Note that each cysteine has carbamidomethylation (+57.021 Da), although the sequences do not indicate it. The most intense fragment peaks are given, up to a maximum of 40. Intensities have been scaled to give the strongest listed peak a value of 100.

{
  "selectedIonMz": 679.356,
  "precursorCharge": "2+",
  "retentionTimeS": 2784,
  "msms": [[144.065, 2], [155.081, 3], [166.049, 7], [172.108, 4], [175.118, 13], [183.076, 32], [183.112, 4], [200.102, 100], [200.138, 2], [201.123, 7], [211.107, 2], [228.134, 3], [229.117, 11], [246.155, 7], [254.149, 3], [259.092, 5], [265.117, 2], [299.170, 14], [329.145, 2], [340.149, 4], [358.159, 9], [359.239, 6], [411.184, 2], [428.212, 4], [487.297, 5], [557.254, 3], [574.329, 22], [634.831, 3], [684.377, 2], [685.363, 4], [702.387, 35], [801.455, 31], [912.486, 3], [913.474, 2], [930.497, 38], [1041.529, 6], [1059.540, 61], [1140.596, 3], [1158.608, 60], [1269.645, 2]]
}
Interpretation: AQVEEVQSQLAR
Chance of being right: 99%
PTMs: none
Calculated monoisotopic mass: 1356.6997 Da
Explained intensity: 95%
Source protein: Non-muscle myosin II heavy chain (Q8SWQ7)
Position in protein: 1077-1088
Peak annotations: y_1 at 175.118 | y_2 at 246.155 | y_3 at 359.239 | y_4 at 487.297 | y_5 at 574.329 | y_6 at 702.387 | y_7 at 801.455 | y_8 at 930.497 | y_9 at 1059.540 | y_10 at 1158.608 | b_2 at 200.102 | b_3 at 299.170 | b_4 at 428.212 | b_5 at 557.254 | y_6-H2O at 684.377 | y_6-NH3 at 685.363 | y_8-H2O at 912.486 | y_8-NH3 at 913.474 | y_9-H2O at 1041.529 | y_10-H2O at 1140.596 | y_11-NH3 at 1269.645 | y_11-H2O++ at 634.831 | b_2-NH3 at 183.076 | b_4-NH3 at 411.184 | a_2 at 172.108 | internal QV-CO at 200.138 | internal VE-CO at 201.123 | internal VE-H2O at 211.107 | internal QV at 228.134 | internal VE at 229.117 | internal EE at 259.092 | internal VEE-H2O at 340.149 | internal VEE at 358.159

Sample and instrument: The study covers Homo sapiens and Doryteuthis pealeii. Proteins were cut into peptides with trypsin. Instrument: Orbitrap Exploris 480; fragmentation: HCD.